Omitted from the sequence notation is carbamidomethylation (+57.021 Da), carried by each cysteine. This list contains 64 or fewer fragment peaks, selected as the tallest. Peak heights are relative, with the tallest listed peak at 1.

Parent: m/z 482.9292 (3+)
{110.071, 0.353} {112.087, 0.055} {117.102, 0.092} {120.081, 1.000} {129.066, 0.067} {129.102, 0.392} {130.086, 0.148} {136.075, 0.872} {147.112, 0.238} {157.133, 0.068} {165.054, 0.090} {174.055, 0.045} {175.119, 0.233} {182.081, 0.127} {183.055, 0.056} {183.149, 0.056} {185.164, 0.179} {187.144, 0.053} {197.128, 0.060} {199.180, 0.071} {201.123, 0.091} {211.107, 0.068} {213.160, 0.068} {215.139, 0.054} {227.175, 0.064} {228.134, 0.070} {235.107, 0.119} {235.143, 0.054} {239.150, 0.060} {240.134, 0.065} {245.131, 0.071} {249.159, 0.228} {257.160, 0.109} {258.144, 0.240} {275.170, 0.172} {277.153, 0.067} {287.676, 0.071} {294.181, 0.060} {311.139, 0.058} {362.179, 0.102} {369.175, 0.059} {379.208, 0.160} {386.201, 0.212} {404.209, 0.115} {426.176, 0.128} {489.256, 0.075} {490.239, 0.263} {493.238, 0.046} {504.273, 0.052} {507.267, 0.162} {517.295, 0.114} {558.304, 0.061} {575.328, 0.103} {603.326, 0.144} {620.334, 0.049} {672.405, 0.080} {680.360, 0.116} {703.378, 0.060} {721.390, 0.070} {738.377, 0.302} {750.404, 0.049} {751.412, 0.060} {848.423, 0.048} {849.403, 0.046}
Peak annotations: 147.112 [y1], 275.170 [y2], 404.209 [y3], 517.295 [y4], 680.360 [y5], 603.326 [y9^2], 379.208 [b3], 507.267 [b4], 129.102 [y1-18], 130.086 [y1-17], 257.160 [y2-18], 258.144 [y2-17], 386.201 [y3-18], 362.179 [b3-17], 489.256 [b4-18], 490.239 [b4-17], 245.131 [b4-18^2], 750.404 [b6-17], 249.159 [internal-YI-28], 277.153 [internal-YI], 311.139 [internal-FY], 110.071 [imm H], 120.081 [imm F], 136.075 [imm Y]
Call: QLHQIFYIEQK, confident, 99%
Modified residues: none
Calculated monoisotopic mass: 1445.7667 Da
Share of listed intensity explained: 63%
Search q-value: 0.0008
Protein's organism: Spodoptera frugiperda
Observed mass: 1445.766 Da

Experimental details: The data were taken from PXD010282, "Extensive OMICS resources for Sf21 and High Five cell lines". The study covers Spodoptera frugiperda and Trichoplusia ni. The proteins had been digested by trypsin. Processing: isotope clusters collapsed and converted to charge 1; other peaks left as measured.